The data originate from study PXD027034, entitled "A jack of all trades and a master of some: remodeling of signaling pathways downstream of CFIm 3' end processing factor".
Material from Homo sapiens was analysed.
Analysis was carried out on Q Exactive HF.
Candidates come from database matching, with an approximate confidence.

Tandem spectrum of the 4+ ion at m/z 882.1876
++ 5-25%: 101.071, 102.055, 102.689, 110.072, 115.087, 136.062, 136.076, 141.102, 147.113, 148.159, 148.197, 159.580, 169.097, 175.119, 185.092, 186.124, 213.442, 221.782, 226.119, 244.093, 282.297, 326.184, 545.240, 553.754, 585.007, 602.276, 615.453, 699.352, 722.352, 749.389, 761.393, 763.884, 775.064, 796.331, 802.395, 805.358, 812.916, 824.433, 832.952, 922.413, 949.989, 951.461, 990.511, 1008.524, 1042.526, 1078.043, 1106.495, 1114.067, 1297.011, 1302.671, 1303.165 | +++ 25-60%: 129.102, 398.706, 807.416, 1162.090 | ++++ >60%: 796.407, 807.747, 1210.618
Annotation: no ion series assigned
Sequences that fit: no confident match